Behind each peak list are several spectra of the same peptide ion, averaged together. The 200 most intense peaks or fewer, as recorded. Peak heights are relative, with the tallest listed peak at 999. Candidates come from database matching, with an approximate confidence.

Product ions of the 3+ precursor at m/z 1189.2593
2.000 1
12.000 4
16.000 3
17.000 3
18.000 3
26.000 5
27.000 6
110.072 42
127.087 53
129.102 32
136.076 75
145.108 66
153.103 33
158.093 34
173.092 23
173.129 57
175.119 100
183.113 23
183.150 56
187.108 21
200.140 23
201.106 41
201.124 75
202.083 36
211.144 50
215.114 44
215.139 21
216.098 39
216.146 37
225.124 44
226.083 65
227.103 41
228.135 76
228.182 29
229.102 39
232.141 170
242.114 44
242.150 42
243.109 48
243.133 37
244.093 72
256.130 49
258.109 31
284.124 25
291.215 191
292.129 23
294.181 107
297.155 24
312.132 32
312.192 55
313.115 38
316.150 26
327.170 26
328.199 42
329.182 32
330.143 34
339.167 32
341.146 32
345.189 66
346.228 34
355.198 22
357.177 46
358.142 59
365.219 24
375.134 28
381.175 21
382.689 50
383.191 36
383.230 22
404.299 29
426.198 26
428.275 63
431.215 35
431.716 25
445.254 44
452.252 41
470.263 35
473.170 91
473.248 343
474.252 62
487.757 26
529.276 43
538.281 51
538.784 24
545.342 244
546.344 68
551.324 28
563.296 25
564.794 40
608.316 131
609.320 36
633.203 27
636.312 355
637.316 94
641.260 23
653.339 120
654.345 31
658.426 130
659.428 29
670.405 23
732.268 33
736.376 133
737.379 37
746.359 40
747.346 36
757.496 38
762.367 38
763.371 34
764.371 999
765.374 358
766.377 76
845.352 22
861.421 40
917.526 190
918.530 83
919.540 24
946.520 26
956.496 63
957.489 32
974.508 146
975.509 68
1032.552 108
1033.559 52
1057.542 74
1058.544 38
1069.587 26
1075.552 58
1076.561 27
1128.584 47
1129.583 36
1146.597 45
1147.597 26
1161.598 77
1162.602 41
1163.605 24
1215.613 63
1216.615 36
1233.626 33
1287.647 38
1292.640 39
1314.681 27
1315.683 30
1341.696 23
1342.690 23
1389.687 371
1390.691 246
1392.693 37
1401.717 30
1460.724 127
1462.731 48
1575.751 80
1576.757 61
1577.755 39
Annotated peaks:
ion	m/z
y1	175.119
y2	232.141
y5	545.342
y6	658.426
y7	757.496
y8	917.526
y9	1032.552
y10	1161.598
y26++	1401.717
b1	216.146
b2	345.189
b3	473.248
b4	636.312
b5	764.371
b6	861.421
b7	974.508
b8	1075.552
b9	1146.597
b10	1233.626
y1-NH3	158.093
y2-NH3	215.114
y3-NH3	328.199
y12-CH4SO	1341.696
y26-H2O++	1392.693
b5-H2O	746.359
b5-NH3	747.346
b7-H2O	956.496
b8-H2O	1057.542
b9-H2O	1128.584
b10-H2O	1215.613
b11-H2O	1314.681
a3	445.254
a4	608.316
a5	736.376
a7	946.520
TA internal	173.092
SL-CO internal	173.129
SL-H2O internal	183.113
PL-CO internal	183.150
SV internal	187.108
SL internal	201.124
NS internal	202.083
PL internal	211.144
LT internal	215.139
LQ internal	242.150
QN internal	243.109
EQ internal	258.109
DAP internal	284.124
QY internal	292.129
PLT-H2O internal	294.181
QNS-H2O internal	312.132
PLT internal	312.192
SLD internal	316.150
SLQ internal	329.182
QNS internal	330.143
DC(cam)V internal	375.134
PLTA internal	383.230
PLTAS internal	470.263
imm(Y)	136.076
cleaved tag	145.108
b3 iso1	474.252
y5 iso1	546.344
a4 iso1	609.320
b4 iso1	637.316
y6 iso1	659.428
a5 iso1	737.379
b5 iso1	765.374
b5 iso2	766.377
y8 iso1	918.530
y8 iso2	919.540
b7-H2O iso1	957.489
b7 iso1	975.509
y9 iso1	1033.559
b8-H2O iso1	1058.544
b8 iso1	1076.561
b9-H2O iso1	1129.583
b9 iso1	1147.597
y10 iso1	1162.602
y10 iso2	1163.605
b10-H2O iso1	1216.615
b11-H2O iso1	1315.683
y12-CH4SO iso1	1342.690
Suggested sequence: (itraq4)-AEQYQPLTASVSLQNSLDAPM(ox)EDC(cam)VISILGR
Reliability: 0.99
Competing matches: none in contention
Elemental formula: C149[13C]3H249N40[15N]O53S2
Theoretical neutral mass: 3564.7562 Da
Intensity explained: 65%
Bonds covered: 18 of 30
Order taken from the database: V11-M21, S27-L29

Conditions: Source organism: Plasmodium falciparum. Fragmentation technique: HCD.